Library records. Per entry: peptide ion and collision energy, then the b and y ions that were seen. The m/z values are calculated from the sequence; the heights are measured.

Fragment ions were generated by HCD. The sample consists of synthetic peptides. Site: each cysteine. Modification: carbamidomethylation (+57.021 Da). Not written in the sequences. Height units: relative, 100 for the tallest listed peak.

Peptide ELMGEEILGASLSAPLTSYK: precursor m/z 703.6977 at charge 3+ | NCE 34
147.11 = 33 y1
243.13 = 56 b2
354.70 = 25 y6++
397.21 = 20 y3
498.26 = 26 y4
560.24 = 23 b5
689.28 = 22 b6
708.39 = 99 y6
779.43 = 41 y7
802.37 = 23 b7
866.46 = 100 y8
1194.64 = 30 y12

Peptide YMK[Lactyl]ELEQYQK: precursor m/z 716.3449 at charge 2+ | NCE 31
147.11 = 72 y1
275.17 = 34 y2
295.11 = 30 b2
348.17 = 4 y5++
369.18 = 6 b5++
438.23 = 56 y3
495.23 = 55 b3
566.29 = 21 y4
569.29 = 17 y8++
579.26 = 3 b8++
624.27 = 21 b4
634.81 = 6 y9++
695.34 = 50 y5
737.35 = 3 b5
808.42 = 73 y6
866.40 = 7 b6
937.46 = 100 y7
994.46 = 12 b7
1137.58 = 87 y8
1157.52 = 1 b8
1268.62 = 11 y9

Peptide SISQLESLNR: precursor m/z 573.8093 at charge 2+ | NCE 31
175.12 = 11 y1
201.12 = 46 b2
288.16 = 7 b3
289.16 = 8 y2
366.21 = 1 y6++
402.25 = 5 y3
416.21 = 2 b4
473.75 = 1 y8++
489.28 = 39 y4
529.30 = 2 b5
530.29 = 2 y9++
618.32 = 70 y5
658.34 = 2 b6
731.40 = 66 y6
745.37 = 1 b7
859.46 = 16 y7
946.50 = 100 y8

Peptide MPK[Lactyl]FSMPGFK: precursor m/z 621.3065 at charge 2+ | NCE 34
147.11 = 19 y1
229.10 = 5 b2
294.18 = 13 y2
332.16 = 1 b5++
351.20 = 8 y3
429.22 = 39 b3
448.26 = 99 y4
507.26 = 5 y8++
548.25 = 1 b9++
555.79 = 100 y9++
576.29 = 4 b4
579.30 = 12 y5
663.32 = 13 b5
666.33 = 29 y6
794.36 = 5 b6
813.40 = 64 y7
948.43 = 3 b8
1013.51 = 43 y8
1110.57 = 24 y9

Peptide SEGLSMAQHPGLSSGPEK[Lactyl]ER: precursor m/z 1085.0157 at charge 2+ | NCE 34
175.12 = 11 y1
217.08 = 7 b2
274.10 = 11 b3
787.39 = 7 y6
874.43 = 5 y7
941.41 = 9 b9
961.46 = 6 y8
1131.56 = 10 y10
1228.62 = 100 y11
1365.68 = 14 y12

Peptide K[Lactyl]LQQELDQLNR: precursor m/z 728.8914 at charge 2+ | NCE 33
175.12 = 97 y1
289.16 = 17 y2
314.21 = 45 b2
402.25 = 15 y3
442.27 = 39 b3
530.30 = 63 y4
570.32 = 6 b4
645.33 = 40 y5
699.37 = 5 b5
758.42 = 52 y6
887.46 = 56 y7
1015.52 = 57 y8
1143.58 = 100 y9
1256.66 = 28 y10

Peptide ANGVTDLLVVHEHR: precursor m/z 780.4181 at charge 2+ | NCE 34
175.12 = 100 y1
186.09 = 15 b2
243.11 = 45 b3
312.18 = 24 y2
342.18 = 9 b4
441.22 = 9 y3
578.28 = 28 y4
677.35 = 37 y5
776.42 = 41 y6
889.50 = 38 y7
1002.58 = 20 y8
1117.61 = 26 y9
1218.66 = 40 y10

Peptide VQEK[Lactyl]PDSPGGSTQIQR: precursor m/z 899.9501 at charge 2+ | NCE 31
175.12 = 34 y1
228.13 = 60 b2
303.18 = 8 y2
357.18 = 59 b3
416.26 = 5 y3
472.25 = 10 y9++
544.32 = 10 y4
557.29 = 23 b4
573.28 = 3 y11++
621.81 = 11 y12++
628.29 = 7 b12++
645.37 = 3 y5
654.35 = 1 b5
721.87 = 6 y13++
732.40 = 4 y6
789.42 = 2 y7
846.44 = 1 y8
856.40 = 4 b7
943.50 = 37 y9
1030.53 = 23 y10
1242.61 = 100 y12
1571.77 = 7 y14

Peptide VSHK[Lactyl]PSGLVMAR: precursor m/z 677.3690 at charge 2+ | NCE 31
175.12 = 12 y1
187.11 = 2 b2
246.16 = 2 y2
324.17 = 26 b3
367.20 = 1 y7++
377.20 = 1 y3
383.20 = 2 b7++
415.73 = 1 y8++
476.26 = 2 y4
515.79 = 3 y9++
524.28 = 19 b4
584.32 = 14 y10++
589.35 = 1 y5
590.31 = 1 b11++
627.83 = 9 y11++
646.37 = 2 y6
733.40 = 4 y7
830.46 = 100 y8
878.47 = 1 b8
977.54 = 1 b9
1030.57 = 17 y9
1108.58 = 1 b10
1167.63 = 3 y10
1254.66 = 1 y11

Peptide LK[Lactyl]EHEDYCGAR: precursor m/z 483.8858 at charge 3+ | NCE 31
152.09 = 2 y3++
175.12 = 100 y1
246.16 = 4 y2
290.66 = 7 b4++
303.18 = 56 y3
313.64 = 3 y5++
314.21 = 12 b2
355.18 = 6 b5++
412.69 = 24 b6++
494.22 = 5 b7++
580.31 = 13 b4
709.35 = 3 b5
824.38 = 17 b6
870.34 = 1 y7
987.44 = 7 b7
1204.49 = 1 b9

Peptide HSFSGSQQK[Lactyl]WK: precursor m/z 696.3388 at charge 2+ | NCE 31
147.11 = 70 y1
225.10 = 100 b2
333.19 = 19 y2
372.17 = 3 b3
459.20 = 17 b4
530.25 = 15 b9++
533.31 = 17 y3
603.25 = 3 b6
623.29 = 3 b10++
661.37 = 10 y4
731.31 = 3 b7
859.37 = 9 b8
876.46 = 20 y6
933.48 = 19 y7
1020.51 = 33 y8
1059.49 = 22 b9
1167.58 = 52 y9
1245.56 = 2 b10
1254.61 = 44 y10